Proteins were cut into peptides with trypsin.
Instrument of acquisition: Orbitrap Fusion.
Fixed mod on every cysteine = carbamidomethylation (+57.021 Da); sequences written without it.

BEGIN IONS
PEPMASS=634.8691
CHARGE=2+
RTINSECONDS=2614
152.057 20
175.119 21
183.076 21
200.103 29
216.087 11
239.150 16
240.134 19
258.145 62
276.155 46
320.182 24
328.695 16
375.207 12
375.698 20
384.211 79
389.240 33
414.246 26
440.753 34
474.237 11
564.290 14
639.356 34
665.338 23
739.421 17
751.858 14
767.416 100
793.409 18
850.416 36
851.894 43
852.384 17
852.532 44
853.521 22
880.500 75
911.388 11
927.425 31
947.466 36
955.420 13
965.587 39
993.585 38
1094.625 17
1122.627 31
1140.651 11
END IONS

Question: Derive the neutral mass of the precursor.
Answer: The value is 1267.724 Da, the product of (m/z − 1.00728) and 2.

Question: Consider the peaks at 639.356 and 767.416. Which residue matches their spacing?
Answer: The residue mass of glutamine (Q) is 128.059, which matches the gap of 128.060.

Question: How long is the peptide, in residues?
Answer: It contains 11 residues.

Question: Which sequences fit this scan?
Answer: VRGTPQQIIEK - firm

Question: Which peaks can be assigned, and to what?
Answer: 767.416: b7; 384.211: b7(2+); 880.500: b8; 258.145: y2-18; 276.155: y2; 965.587: a9; 993.585: b9; 639.356: b6; 440.753: b8(2+); 389.240: y3; 1122.627: b10; 414.246: b4; 320.182: b6(2+); 375.698: b7-17(2+); 739.421: a7; 1094.625: a10; 239.150: b2-17; 375.207: b7-18(2+)

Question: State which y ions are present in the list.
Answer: y2 and y3.

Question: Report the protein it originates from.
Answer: DUF4167 domain-containing protein (SPO2459, Q5LQM9, Ruegeria pomeroyi), residues 61 to 71.

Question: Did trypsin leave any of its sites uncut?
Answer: After R2; 1 in total.